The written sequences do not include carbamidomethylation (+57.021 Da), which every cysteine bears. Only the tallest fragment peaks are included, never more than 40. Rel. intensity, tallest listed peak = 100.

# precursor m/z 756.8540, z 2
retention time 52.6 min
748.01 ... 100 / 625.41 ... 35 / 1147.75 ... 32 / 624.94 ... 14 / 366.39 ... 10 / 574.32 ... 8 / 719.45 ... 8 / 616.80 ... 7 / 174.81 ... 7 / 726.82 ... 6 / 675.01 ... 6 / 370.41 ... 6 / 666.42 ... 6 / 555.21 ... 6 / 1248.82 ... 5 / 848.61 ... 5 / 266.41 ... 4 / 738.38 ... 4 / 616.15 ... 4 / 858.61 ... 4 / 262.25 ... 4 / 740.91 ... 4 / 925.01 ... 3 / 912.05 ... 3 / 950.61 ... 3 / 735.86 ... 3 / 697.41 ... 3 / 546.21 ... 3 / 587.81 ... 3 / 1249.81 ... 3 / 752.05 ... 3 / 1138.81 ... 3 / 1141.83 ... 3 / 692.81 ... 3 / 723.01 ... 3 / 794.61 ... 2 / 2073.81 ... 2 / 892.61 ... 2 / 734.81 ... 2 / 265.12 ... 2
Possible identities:
1. TYTPTTEDQTIDK | confident
Chemical formula: C64H101N15O27 | Theoretical neutral mass: 1511.6991 Da | Precursor error: -3.8 ppm | Intensity explained: 61% | Bonds covered: 6 of 12 | Source protein: Uncharacterized protein (dnl_43570, A0A975BAY4) | Position in protein: 422-434 | Organism: Desulfonema limicola | Observed mass: 1511.693 Da | Residues whose order the peaks leave open: T1-Y2, P4-T6, D8-T10, D12-K13
Peak annotations:
262.25  y2 +DK
719.45  y6
848.61  y7 +E
1147.75  y10 +PTT
574.32  y10++
1248.82  y11 +T
624.94  y11++
366.39  b3 +TYT
794.61  b7
1138.81  b10 +DQT
616.15  y11-H2O++
697.41  y12-H2O++
892.61  b8-NH3
748.01  prec-H2O++
1249.81  y11 isotope

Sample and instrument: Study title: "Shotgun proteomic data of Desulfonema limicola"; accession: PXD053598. Material from Desulfonema limicola str. Jadebusen was analysed. Proteogenomic study of substrate-dependent catabolic and regulatory networks in the sulfate-reducing family Desulfobacteraceae. This dataset covers shotgun proteomes (soluble fraction) of Desulfonema limicola grown anaerobically with different organic substrates, here butyrate and a fatty acid mix, in biological replicates. Experimental condition: strain: Jadebusen; material: cells; extract: whole-cell urea/thiourea lysate, tryptic in-solution digest (shotgun). The proteins had been digested by trypsin. The mass spectrometer used for acquisition was Bruker Daltonics amaZon series. The fragment scans are low resolution (about ±0.5 m/z).